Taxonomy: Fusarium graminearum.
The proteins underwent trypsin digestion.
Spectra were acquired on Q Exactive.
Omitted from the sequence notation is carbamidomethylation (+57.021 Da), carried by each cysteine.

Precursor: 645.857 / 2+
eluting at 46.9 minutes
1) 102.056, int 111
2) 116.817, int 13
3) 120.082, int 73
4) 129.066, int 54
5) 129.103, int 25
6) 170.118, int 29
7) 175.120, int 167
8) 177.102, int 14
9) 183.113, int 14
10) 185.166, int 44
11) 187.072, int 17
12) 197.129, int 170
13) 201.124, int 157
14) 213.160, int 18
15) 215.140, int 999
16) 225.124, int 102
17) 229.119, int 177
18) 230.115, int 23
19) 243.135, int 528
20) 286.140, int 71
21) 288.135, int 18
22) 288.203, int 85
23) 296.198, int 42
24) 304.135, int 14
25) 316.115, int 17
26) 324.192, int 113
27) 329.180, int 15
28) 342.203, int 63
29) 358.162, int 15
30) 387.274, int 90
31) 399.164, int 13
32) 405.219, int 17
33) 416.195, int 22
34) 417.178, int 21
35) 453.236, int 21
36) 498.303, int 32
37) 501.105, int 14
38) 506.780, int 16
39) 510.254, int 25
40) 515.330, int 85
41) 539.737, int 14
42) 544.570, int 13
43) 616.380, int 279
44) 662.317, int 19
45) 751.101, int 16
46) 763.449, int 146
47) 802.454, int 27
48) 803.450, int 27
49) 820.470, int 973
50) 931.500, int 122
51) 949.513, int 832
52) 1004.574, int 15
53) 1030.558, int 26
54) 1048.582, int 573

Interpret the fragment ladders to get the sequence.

The precursor has m/z 645.857 and charge 2+, which gives a neutral mass of 1289.699 Da.

We read the y series from the C-terminus, starting from water plus a proton (19.018):
y1 175.120: +156.102 = R
y2 288.203: +113.083 = L/I
y3 387.274: +99.071 = V
y4 515.330: +128.056 = Q
y5 616.380: +101.050 = T
y6 763.449: +147.069 = F
y7 820.470: +57.021 = G
y8 949.513: +129.043 = E
y9 1048.582: +99.069 = V
Taking the last y ion from MH+ leaves 242.12 = a gap that could be E + L/I, or K + N

b ions read from the N-terminal end; the starting point is a proton (1.007):
b2 243.135: +242.128 = a gap that could be E + L/I, or K + N
b3 342.203: +99.068 = V

What the steps support is [242.128]VEGFTQVLR; they leave the rest open. L is written for L/I.

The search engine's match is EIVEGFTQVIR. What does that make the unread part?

The gap of 242.128 is EI, calculated 242.127.
The peptide's calculated mass is 1289.698 Da.

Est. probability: 99%
Ions assigned:
ion	m/z
y1	175.120
y2	288.203
y3	387.274
y4	515.330
y5	616.380
y6	763.449
y7	820.470
y8	949.513
y9	1048.582
b2	243.135
b3	342.203
y4-NH3	498.303
y7-H2O	802.454
y7-NH3	803.450
y8-H2O	931.500
b2-H2O	225.124
b3-H2O	324.192
b4-H2O	453.236
b5-H2O	510.254
a1	102.056
a2	215.140
internal-IV-CO	185.166
internal-EG	187.072
internal-VE-CO	201.124
internal-IV	213.160
internal-VE	229.119
internal-TQ	230.115
internal-VEG	286.140
internal-TQV	329.180
immonium F	120.082